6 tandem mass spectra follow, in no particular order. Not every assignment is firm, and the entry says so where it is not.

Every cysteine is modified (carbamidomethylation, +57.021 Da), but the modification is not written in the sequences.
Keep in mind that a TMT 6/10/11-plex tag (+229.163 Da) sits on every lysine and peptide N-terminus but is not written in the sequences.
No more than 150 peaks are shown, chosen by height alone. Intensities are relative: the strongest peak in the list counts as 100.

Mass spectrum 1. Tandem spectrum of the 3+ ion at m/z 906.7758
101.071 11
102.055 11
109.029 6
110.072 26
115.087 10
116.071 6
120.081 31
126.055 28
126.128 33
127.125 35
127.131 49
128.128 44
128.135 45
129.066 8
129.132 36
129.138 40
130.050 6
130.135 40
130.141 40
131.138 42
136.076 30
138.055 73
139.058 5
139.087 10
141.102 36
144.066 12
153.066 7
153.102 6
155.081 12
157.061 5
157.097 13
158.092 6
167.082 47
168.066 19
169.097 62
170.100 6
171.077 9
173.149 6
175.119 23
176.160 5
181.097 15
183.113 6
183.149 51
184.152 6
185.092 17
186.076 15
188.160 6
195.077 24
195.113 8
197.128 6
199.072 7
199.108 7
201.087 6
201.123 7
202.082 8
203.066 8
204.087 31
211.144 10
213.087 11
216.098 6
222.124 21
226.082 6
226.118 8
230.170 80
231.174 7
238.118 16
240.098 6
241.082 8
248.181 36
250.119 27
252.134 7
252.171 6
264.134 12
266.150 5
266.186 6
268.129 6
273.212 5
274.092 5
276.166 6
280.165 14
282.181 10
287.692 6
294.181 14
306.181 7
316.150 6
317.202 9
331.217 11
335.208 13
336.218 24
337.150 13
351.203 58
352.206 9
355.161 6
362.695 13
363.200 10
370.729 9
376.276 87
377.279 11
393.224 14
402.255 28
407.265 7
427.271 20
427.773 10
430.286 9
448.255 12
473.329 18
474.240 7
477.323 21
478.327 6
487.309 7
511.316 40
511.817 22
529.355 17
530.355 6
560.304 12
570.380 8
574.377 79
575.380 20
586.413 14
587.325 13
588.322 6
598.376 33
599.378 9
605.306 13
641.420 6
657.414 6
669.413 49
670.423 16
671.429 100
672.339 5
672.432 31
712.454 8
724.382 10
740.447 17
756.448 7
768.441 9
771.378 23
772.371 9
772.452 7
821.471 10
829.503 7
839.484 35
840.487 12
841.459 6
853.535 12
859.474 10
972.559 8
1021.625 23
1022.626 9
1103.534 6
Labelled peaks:
y1	376.276
y2	477.323
y3	574.377
y3++	287.692
y4	671.429
y4++	336.218
y8++	560.304
b1	331.217
b2	402.255
b4	598.376
b5	669.413
b6	756.448
y5-H3PO4	740.447
y5-H3PO4++	370.729
y6-H3PO4	853.535
y6-H3PO4++	427.271
y8-H3PO4	1021.625
y8-H3PO4++	511.316
b7-H3PO4	839.484
b9-H2O	1103.534
a4	570.380
a5	641.420
IPA internal	282.181
whole tag	230.170
reporter	126.128
reporter	127.125
reporter	127.131
reporter	128.128
reporter	128.135
reporter	129.132
reporter	129.138
reporter	130.135
reporter	130.141
reporter	131.138
whole tag 13C	231.174
y1 13C	377.279
y6-H3PO4++ 13C	427.773
y2 13C	478.327
y8-H3PO4++ 13C	511.817
y3 13C	575.380
b4 13C	599.378
b5 13C	670.423
y4 13C	672.432
b7-H3PO4 13C	840.487
y8-H3PO4 13C	1022.626
Peptide call: TAPVAST[Phospho]PSST[Phospho]PIPALS[Phospho]PPTK
Confidence: about even, 55%
Also possible: TAPVAST[Phospho]PSS[Phospho]TPIPALS[Phospho]PPTK (less likely, 20%); TAPVAST[Phospho]PS[Phospho]STPIPALS[Phospho]PPTK (less likely, 15%)
From protein: Pogo transposable element with ZNF domain (POGZ, Q7Z3K3) | Position in protein: 429-449

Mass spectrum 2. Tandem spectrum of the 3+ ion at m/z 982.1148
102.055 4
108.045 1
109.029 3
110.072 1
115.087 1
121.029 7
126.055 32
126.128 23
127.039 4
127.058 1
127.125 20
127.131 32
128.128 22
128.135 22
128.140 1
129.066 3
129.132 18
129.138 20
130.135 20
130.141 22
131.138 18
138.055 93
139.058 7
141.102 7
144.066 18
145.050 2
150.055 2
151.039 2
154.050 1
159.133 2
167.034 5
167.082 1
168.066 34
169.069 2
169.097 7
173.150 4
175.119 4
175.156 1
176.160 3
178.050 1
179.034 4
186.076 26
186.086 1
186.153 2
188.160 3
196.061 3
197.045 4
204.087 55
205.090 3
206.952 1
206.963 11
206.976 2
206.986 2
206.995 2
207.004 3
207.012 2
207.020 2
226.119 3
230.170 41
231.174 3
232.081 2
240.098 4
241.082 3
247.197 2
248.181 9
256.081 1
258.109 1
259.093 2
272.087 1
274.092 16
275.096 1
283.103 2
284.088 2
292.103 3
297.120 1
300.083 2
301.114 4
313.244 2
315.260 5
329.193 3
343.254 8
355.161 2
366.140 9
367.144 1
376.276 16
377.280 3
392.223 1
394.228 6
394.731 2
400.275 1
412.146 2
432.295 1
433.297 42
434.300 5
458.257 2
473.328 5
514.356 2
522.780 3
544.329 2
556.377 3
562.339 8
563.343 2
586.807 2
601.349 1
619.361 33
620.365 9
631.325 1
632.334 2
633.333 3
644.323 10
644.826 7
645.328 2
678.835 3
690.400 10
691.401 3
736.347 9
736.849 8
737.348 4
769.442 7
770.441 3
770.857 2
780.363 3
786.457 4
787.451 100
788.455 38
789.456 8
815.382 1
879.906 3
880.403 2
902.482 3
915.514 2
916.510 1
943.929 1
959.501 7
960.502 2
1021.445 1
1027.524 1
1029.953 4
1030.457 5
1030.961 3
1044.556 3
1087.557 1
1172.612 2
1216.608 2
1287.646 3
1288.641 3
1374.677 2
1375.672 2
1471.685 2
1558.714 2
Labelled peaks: nothing assigned
Peptide call: unidentified

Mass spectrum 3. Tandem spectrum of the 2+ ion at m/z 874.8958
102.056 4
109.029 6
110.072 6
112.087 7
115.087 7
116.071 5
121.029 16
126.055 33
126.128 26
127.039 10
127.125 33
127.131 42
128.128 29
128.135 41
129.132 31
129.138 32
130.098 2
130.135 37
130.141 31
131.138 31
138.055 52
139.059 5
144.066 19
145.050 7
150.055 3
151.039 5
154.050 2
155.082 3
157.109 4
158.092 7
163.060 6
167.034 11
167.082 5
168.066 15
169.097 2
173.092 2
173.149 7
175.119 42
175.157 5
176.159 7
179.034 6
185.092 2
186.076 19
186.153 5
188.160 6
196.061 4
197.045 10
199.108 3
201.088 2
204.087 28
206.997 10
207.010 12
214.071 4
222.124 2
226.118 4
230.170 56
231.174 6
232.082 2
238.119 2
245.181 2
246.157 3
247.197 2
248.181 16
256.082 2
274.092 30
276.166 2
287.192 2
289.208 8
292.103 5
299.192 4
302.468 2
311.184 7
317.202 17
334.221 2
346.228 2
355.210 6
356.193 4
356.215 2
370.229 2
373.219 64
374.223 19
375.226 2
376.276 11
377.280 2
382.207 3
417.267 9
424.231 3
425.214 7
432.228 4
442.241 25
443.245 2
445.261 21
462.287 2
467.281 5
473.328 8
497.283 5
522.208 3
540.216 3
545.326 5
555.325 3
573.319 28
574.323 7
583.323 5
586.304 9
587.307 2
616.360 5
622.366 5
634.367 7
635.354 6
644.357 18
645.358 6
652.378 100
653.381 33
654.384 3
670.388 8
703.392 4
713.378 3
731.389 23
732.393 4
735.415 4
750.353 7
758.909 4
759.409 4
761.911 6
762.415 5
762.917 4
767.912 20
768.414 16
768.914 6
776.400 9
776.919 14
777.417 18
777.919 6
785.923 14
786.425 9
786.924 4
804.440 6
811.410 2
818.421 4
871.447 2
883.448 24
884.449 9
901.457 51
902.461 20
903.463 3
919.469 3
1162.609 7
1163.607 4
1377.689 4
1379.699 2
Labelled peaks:
y1	175.119
y2	276.166
y3	373.219
y4	540.216
y6	750.353
b1	317.202
b3	445.261
b4	573.319
b5	644.357
b6	731.389
b7	818.421
y1-H2O	157.109
y1-NH3	158.092
y3-H2O	355.210
y3-NH3	356.193
y4-H3PO4	442.241
y4-H2O	522.208
y6-H3PO4	652.378
b6-H2O	713.378
b8-H3PO4	901.457
a1	289.208
a2	346.228
a3	417.267
a4	545.326
a5	616.360
a6	703.392
Imm-R-NH3	112.087
whole tag	230.170
reporter	126.128
reporter	127.125
reporter	127.131
reporter	128.128
reporter	128.135
reporter	129.132
reporter	129.138
reporter	130.135
reporter	130.141
reporter	131.138
whole tag 13C	231.174
y3-H2O 13C	356.215
y3 13C	374.223
y3 13C2	375.226
y4-H3PO4 13C	443.245
b4 13C	574.323
b5 13C	645.358
y6-H3PO4 13C	653.381
y6-H3PO4 13C2	654.384
b6 13C	732.393
b8-H3PO4 13C	902.461
b8-H3PO4 13C2	903.463
Peptide call: SGAQASST[Phospho]PLS[Phospho]PTR
Confidence: highly likely, 95%
Modifications: phosphorylation on T8 and phosphorylation on S11 | Precursor error: +1.4 ppm | From protein: Prelamin-A/C (LMNA, P02545) | Position in protein: 12-25 | Order not fixed by the main ion series: G2-A3, P9-L10

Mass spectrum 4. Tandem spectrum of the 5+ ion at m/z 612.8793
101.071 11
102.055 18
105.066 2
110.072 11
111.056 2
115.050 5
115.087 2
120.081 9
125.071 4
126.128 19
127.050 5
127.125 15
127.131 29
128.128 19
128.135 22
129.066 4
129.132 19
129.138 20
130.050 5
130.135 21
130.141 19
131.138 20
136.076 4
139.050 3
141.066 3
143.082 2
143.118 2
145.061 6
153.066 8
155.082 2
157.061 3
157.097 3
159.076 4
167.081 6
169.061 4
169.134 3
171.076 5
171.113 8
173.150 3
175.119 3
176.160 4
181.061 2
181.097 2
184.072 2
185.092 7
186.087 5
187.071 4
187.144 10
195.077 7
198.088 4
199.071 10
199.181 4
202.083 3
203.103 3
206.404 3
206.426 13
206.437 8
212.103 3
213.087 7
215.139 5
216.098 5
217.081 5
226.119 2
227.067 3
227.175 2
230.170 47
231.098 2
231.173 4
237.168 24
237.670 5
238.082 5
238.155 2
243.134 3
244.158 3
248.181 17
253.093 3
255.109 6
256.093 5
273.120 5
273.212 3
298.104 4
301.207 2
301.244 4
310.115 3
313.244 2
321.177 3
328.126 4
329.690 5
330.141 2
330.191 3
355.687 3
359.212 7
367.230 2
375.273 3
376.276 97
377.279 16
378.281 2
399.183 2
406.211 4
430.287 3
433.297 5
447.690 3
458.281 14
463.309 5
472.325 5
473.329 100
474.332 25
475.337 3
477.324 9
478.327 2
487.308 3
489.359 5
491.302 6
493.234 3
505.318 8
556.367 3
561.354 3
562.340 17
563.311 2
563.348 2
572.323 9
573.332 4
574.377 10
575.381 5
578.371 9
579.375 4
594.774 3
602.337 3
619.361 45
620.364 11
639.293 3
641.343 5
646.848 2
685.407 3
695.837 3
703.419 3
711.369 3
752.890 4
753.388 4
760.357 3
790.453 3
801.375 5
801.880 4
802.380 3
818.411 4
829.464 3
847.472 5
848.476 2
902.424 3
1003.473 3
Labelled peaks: nothing assigned
Peptide call: not identified

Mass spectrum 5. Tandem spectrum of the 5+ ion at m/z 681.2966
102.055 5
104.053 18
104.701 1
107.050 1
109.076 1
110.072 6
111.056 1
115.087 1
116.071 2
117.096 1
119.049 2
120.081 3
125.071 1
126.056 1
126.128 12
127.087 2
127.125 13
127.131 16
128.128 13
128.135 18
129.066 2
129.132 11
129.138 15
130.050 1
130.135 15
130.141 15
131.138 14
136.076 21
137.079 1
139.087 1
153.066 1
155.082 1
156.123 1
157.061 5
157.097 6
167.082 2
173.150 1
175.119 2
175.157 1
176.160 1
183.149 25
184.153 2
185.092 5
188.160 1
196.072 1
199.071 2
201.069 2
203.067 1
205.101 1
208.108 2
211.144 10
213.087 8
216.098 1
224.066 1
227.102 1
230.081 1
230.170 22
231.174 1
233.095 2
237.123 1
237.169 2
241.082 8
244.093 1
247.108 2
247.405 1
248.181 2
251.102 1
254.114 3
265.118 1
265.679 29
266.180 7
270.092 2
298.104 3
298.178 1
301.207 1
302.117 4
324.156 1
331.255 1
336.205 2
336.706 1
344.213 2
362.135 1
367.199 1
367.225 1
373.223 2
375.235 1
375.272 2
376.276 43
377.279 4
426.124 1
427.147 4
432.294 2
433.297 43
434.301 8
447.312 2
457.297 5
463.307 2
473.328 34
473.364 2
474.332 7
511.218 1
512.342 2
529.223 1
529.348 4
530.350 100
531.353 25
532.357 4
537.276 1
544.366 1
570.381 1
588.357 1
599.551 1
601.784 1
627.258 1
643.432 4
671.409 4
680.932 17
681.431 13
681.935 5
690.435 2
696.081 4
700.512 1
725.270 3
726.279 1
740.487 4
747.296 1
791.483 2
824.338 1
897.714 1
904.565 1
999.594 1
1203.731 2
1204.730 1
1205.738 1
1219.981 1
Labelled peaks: nothing assigned
Peptide call: no reliable match

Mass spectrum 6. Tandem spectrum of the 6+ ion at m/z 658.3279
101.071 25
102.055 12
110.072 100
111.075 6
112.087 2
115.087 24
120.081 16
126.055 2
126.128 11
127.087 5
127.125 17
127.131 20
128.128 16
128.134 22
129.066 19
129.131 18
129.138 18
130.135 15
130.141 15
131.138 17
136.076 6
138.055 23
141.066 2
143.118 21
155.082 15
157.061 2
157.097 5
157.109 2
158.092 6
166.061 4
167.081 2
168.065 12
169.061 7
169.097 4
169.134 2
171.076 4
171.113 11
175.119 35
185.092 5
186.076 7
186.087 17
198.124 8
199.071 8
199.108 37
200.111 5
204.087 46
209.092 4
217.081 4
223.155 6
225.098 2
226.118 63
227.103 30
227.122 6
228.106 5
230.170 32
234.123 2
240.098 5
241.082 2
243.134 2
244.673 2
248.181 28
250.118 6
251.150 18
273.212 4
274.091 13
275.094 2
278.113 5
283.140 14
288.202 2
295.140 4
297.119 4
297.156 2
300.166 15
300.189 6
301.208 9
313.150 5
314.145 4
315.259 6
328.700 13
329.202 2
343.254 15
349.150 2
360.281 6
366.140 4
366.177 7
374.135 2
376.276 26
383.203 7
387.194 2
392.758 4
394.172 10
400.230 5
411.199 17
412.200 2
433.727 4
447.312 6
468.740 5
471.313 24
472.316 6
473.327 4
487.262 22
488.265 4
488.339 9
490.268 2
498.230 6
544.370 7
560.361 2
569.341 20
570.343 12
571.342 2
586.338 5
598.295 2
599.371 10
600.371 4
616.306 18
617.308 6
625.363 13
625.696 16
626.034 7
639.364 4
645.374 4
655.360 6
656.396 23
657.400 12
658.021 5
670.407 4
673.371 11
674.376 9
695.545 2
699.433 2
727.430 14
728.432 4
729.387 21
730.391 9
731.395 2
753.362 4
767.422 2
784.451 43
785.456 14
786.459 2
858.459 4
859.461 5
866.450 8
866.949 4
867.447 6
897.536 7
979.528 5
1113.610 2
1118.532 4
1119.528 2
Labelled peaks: nothing assigned
Peptide call: no reliable match

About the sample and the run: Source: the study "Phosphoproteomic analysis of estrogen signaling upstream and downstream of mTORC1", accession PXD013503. Sample: Homo sapiens. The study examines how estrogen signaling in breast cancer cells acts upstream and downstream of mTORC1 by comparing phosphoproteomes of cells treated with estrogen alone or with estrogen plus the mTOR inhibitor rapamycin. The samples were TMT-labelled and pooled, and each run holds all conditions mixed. The peptides were measured on Q Exactive.